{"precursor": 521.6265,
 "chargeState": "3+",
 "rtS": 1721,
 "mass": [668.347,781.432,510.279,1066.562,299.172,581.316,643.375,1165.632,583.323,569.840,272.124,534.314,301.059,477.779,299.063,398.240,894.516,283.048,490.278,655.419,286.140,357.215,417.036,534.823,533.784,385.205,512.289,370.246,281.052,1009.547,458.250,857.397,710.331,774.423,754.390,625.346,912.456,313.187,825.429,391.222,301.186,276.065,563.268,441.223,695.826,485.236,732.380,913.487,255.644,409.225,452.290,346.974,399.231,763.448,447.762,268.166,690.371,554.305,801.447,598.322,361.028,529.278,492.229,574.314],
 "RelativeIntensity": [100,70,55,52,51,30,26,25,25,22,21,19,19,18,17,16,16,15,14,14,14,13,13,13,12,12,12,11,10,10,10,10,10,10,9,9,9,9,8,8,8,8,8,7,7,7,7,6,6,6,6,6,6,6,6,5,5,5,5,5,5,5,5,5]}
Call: AINVVGDILSAPHTR [very strong]
Chemical formula: C68H115N21O21; Monoisotopic mass: 1561.8576 Da; Intensity explained: 55%; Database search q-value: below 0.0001; Protein: Non-ribosomal peptide synthetase/polyketide synthase (MXAN_3779, Q1D5W2)
Interpreted peaks: y4^2 (255.64) | internal-VGD (272.12) | internal-GDI (286.14) | b3 (299.17) | internal-NVV (313.19) | a4 (370.25) | y7^2 (391.22) | b4 (398.24) | y8^2 (447.76) | y4 (510.28) | y10^2 (533.78) | y11-H2O^2 (574.31) | y5 (581.32) | y11^2 (583.32) | y6 (668.35) | y7 (781.43) | y8 (894.52) | y9 (1009.55) | y10 (1066.56) | y11 (1165.63)

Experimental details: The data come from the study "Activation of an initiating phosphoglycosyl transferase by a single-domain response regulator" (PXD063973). The sample material stems from Myxococcus xanthus DK 1622. The sample: strain: DK1622 background; material: cells. Digest: trypsin. Acquisition: HCD on Orbitrap Exploris 480.